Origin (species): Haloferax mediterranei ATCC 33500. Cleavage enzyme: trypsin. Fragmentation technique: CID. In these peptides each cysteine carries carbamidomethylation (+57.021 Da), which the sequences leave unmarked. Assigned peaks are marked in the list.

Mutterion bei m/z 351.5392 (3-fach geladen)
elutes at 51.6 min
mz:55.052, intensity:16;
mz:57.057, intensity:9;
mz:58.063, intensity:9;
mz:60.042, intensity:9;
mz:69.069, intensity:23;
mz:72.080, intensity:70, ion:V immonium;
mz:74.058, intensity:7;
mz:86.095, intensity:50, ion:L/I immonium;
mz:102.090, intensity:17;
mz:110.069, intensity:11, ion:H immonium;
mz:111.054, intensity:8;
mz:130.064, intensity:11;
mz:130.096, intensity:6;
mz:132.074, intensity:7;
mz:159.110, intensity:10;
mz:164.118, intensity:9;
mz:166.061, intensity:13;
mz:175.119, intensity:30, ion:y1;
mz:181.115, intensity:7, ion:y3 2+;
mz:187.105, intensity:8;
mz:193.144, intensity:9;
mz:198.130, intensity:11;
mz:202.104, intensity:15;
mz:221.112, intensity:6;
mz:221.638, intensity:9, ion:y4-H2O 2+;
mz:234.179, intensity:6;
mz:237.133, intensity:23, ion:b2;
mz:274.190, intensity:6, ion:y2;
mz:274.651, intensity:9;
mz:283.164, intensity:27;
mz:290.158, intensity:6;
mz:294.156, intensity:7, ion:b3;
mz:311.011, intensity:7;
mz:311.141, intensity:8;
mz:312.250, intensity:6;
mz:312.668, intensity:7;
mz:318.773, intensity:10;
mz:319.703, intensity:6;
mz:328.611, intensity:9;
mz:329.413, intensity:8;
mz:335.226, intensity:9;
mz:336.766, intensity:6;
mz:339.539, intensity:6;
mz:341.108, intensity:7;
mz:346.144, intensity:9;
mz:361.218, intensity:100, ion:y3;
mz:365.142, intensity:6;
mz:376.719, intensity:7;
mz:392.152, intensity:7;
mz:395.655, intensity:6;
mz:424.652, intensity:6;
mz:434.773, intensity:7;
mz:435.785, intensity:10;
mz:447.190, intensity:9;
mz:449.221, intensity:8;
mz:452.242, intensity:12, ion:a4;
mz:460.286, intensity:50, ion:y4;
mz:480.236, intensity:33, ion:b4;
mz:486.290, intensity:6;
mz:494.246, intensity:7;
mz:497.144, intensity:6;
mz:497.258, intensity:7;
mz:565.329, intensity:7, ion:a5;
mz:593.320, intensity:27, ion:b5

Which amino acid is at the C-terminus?
Arginine, R.

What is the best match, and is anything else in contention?
VHGWIVSVR
Est. probability: 0.99
Could also be: none in contention